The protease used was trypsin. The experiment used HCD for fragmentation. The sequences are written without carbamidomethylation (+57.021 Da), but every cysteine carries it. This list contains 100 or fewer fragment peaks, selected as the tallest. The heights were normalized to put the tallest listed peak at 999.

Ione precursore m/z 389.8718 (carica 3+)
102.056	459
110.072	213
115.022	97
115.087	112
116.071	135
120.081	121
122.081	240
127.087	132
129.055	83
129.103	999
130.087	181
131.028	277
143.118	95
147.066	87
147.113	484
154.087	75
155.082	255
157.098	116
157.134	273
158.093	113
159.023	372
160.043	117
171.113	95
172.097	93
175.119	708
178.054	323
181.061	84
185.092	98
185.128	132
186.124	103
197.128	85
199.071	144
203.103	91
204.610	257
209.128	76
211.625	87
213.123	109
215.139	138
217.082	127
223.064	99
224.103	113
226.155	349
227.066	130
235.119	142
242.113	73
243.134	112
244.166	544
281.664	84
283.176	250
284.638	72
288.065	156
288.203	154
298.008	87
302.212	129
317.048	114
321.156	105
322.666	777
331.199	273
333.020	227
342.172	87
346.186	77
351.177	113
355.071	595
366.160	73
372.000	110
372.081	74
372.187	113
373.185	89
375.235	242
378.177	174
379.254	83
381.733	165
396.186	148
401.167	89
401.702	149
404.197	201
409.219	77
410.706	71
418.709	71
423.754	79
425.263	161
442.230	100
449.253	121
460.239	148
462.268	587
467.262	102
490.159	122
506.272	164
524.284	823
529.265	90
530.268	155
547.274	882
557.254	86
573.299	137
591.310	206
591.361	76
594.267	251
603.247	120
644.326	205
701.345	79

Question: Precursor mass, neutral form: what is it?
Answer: Taking the proton mass 1.00728 off the m/z and then multiplying by 3 gives 1166.594 Da.

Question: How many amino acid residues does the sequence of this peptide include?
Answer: Length: 12 residues.

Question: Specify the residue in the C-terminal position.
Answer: Lysine, i.e. K.

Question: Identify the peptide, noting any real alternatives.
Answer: KPGPSGPSESPK
Confidence: 99%

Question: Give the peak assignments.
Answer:
102.056  immonium E
129.103  y_1-18
130.087  y_1-17
147.113  y_1
157.098  y_3-18(2+)
209.128  b_2-17
224.103  GPS-18 internal
226.155  b_2
242.113  GPS internal
244.166  y_2
283.176  b_3
322.666  y_6(2+)
331.199  y_3
342.172  y_7-18(2+)
351.177  y_7(2+)
396.186  PGPSG internal
401.167  PSES internal
442.230  y_4-18
449.253  b_5-18
460.239  y_4
467.262  b_5
506.272  b_6-18
524.284  b_6
529.265  y_5-18
547.274  y_5
644.326  y_6
701.345  y_7

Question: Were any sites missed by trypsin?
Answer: No.

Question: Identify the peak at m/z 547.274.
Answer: You are looking at y_5 at m/z 547.274, which corresponds to the last 5 residues (SESPK), charge 1+.